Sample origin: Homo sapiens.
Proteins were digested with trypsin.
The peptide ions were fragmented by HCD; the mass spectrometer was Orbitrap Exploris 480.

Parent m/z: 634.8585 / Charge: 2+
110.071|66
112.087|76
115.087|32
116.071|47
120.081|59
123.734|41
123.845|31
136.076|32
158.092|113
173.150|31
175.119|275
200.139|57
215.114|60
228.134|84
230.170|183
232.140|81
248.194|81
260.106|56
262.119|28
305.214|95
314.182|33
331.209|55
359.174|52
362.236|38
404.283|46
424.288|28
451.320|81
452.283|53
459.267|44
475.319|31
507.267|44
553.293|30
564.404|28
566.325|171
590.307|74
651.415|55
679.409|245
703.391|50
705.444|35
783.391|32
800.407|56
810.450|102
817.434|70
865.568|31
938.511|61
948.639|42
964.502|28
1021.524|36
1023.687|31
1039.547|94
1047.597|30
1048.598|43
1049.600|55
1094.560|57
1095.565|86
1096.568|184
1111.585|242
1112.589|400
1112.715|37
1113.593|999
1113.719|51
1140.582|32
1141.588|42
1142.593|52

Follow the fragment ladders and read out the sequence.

The 2+ precursor at m/z 634.8585 corresponds to a neutral mass of 1267.702 Da.

y series, C-terminal end first, starting from the mass of water plus a proton (19.018):
y1 175.119: +156.101 = R
y2 232.140: +57.021 = G
y3 331.209: +99.069 = V
y4 459.267: +128.058 = Q
y5 590.307: +131.040 = M
y6 703.391: +113.084 = L/I
y7 817.434: +114.043 = N
How far from the last y ion to MH+? 451.28 = F with the terminal +304.21

The b series is read from the N-terminus and starts from a proton (1.007):
b1 452.283: +451.276 = F with the terminal +304.21
b2 566.325: +114.042 = N
b3 679.409: +113.084 = L/I
b4 810.450: +131.041 = M
b5 938.511: +128.061 = Q
Between the last b ion and the whole peptide (MH+ - H2O): 312.19 = tentatively R + R

(+304.21)-FNLMQVGR, calculated mass 1267.703 Da, is the peptide that was matched. These steps cannot tell L from I.

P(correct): 0.99
Ions assigned:
m/z 175.119: y1 +R
m/z 232.140: y2 +G
m/z 331.209: y3 +V
m/z 459.267: y4 +Q
m/z 590.307: y5 +M
m/z 703.391: y6 +L
m/z 817.434: y7 +N
m/z 452.283: b1 +(+304.21)-F
m/z 566.325: b2 +N
m/z 679.409: b3 +L
m/z 810.450: b4 +M
m/z 938.511: b5 +Q
m/z 158.092: y1-17
m/z 215.114: y2-17
m/z 314.182: y3-17
m/z 800.407: y7-17
m/z 424.288: a1
m/z 651.415: a3
m/z 359.174: internal NLM
m/z 112.087: imm R-17
m/z 120.081: imm F
m/z 305.214: whole tag